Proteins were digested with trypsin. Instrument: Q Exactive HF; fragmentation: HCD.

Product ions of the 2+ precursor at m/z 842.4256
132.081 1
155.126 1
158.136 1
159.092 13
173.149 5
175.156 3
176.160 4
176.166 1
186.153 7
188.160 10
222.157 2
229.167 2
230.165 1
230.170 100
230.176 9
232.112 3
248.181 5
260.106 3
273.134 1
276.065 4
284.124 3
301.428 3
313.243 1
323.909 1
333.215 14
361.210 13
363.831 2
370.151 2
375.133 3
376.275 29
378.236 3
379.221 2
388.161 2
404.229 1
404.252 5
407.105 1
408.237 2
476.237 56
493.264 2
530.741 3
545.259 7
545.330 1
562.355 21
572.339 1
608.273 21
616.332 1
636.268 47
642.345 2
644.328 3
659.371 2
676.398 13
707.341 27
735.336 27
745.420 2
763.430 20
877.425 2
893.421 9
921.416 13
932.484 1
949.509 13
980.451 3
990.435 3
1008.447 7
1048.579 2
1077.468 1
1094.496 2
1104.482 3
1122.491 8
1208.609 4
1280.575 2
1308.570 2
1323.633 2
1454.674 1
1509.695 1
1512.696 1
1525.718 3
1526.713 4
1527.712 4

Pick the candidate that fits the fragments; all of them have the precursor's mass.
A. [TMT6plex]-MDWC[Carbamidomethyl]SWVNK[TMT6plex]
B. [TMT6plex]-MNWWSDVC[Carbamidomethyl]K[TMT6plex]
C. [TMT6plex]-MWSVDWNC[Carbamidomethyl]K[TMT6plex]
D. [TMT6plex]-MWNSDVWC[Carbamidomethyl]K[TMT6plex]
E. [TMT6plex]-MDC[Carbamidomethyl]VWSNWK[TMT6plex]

E fits best. In terms of matched b and y ions, the counts are 6 for A, 4 for B, 5 for C, 4 for D and 16 for E.

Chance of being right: 0.99
Identified fragments: immonium W 159.09, cleaved tag 230.17, C[Carbamidomethyl]V-CO internal 232.11, C[Carbamidomethyl]V internal 260.11, DC[Carbamidomethyl] internal 276.07, a1+ 333.22, b1+ 361.21, WSN-H2O internal 370.15, DC[Carbamidomethyl]V internal 375.13, y1+ 376.28, WSN internal 388.16, b2+ 476.24, y2-NH3+ 545.33, y2+ 562.36, a3+ 608.27, b3+ 636.27, y3-NH3+ 659.37, y3+ 676.40, a4+ 707.34, b4+ 735.34, y4-H2O+ 745.42, y4+ 763.43, a5+ 893.42, b5+ 921.42, y5-NH3+ 932.48, y5+ 949.51, a6+ 980.45, b6-H2O+ 990.44, b6+ 1008.45, y6+ 1048.58, a7+ 1094.50, b7-H2O+ 1104.48, b7+ 1122.49, y7+ 1208.61, a8+ 1280.58, b8+ 1308.57, y8+ 1323.63